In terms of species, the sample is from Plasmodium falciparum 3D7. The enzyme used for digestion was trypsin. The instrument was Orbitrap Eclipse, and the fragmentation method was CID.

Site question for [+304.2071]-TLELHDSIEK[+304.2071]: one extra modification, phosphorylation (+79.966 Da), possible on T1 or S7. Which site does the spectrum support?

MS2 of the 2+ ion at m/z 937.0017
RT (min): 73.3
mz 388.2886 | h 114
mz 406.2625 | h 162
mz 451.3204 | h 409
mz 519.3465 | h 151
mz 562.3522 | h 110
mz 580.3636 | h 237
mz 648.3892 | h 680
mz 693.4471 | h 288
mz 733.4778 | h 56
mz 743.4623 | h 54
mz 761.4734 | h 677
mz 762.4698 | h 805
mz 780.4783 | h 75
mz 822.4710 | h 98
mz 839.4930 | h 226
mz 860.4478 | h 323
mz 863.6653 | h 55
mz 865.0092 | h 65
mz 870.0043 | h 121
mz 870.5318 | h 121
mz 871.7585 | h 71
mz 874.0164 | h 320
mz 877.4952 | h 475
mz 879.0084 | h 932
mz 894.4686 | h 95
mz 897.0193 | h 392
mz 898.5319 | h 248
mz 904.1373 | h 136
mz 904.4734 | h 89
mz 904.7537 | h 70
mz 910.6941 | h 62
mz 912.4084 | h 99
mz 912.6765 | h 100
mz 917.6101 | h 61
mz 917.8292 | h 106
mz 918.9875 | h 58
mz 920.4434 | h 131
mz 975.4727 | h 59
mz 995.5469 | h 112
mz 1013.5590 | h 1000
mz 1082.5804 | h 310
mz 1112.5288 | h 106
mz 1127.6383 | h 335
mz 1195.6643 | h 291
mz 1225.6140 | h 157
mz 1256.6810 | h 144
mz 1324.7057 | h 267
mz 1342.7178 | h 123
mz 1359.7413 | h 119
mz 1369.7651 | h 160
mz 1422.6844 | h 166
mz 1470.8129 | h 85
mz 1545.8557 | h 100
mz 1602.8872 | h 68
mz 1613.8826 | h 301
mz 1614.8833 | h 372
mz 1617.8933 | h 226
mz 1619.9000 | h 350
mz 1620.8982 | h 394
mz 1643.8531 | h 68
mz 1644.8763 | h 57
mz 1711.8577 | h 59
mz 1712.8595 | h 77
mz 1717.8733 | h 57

The site is S7, that is, [+304.2071]-TLELHDS[+79.9663]IEK[+304.2071]. It is S7, and not T1, that fits b3 at 648.3892, b4 at 761.4734 and b6 at 1013.5590.

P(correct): 99%
Fragment annotation: y1 at 451.3204; y2 at 580.3636; y3 at 693.4471; y4 at 860.4478; y5 at 975.4727; y6 at 1112.5288; y7 at 1225.6140; b1 at 406.2625; b2 at 519.3465; b3 at 648.3892; b4 at 761.4734; b5 at 898.5319; b6 at 1013.5590; b9 at 1422.6844; y2-H2O at 562.3522; y4-H3PO4 at 762.4698; y5-H3PO4 at 877.4952; y7-H3PO4 at 1127.6383; y8-H3PO4 at 1256.6810; y9-H3PO4 at 1369.7651; b4-H2O at 743.4623; b6-H2O at 995.5469; b7-H3PO4 at 1082.5804; b8-H3PO4 at 1195.6643; b9-H3PO4 at 1324.7057; a4 at 733.4778; a5 at 870.5318